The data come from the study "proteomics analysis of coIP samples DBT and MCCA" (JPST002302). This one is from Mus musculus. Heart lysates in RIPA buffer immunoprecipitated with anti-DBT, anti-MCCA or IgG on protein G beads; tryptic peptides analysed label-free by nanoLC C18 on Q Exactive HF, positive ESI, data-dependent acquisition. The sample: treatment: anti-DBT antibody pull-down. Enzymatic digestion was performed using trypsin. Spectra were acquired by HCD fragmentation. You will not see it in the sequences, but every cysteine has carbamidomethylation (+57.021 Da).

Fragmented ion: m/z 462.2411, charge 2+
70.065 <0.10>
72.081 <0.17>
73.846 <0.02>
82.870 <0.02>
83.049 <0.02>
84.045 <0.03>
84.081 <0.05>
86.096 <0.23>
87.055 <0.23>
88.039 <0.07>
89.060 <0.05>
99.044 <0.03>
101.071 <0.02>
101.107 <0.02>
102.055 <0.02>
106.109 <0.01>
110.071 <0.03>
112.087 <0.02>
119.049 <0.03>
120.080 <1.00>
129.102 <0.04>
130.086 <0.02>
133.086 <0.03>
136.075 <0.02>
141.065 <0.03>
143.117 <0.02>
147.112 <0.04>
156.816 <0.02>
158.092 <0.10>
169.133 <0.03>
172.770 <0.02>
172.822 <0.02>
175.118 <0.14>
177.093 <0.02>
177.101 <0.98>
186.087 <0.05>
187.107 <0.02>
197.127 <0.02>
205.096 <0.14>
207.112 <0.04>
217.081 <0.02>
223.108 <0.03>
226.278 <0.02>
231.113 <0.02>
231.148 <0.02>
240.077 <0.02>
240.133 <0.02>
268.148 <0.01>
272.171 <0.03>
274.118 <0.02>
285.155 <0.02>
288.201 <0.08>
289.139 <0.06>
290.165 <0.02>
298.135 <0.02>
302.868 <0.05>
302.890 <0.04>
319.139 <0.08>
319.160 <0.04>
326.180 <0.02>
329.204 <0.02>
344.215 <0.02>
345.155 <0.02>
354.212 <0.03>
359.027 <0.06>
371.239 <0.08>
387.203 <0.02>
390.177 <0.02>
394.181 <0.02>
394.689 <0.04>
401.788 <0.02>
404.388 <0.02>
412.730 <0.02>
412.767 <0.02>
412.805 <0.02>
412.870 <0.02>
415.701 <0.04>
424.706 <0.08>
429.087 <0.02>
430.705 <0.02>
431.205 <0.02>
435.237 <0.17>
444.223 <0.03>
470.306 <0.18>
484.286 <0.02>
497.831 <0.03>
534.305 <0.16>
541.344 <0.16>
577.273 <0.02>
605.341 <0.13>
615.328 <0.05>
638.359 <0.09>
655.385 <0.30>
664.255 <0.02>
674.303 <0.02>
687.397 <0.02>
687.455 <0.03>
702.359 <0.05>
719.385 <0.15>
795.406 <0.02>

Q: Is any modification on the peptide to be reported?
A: Yes. The peptide carries the following: oxidation on M6.

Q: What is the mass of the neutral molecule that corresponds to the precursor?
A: With 1.00728 as the proton mass, (m/z − 1.00728) × 2 = 922.468 Da.

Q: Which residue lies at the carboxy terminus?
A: It is arginine (R).

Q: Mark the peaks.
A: 175.118 [y1 +R], 288.201 [y2 +I], 435.237 [y3 +M[+15.9949]], 534.305 [y4 +V], 605.341 [y5 +A], 719.385 [y6 +N], 205.096 [b2 +GF], 319.139 [b3 +N], 390.177 [b4 +A], 158.092 [y1-17], 371.239 [y3-64], 470.306 [y4-64], 541.344 [y5-64], 655.385 [y6-64], 702.359 [y6-17], 177.101 [a2], 186.087 [internal-NA], 285.155 [internal-NAV], 72.081 [immonium V], 86.096 [immonium L/I], 87.055 [immonium N], 112.087 [immonium R-17], 120.080 [immonium F]

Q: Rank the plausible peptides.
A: GFNAVM[+15.9949]IR
Reliability: 99%
Also possible: nothing close

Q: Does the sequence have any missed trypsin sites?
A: Count: 0.

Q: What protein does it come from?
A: Mitochondrial carnitine/acylcarnitine carrier protein (Slc25a20, Q9Z2Z6), residues 268 to 275.

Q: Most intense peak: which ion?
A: The peak at m/z 120.080 is the ion immonium F, which here means the immonium ion of phenylalanine.

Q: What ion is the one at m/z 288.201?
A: The ion y2 gives the peak at m/z 288.201; it corresponds to the last 2 residues (IR), charge 1+.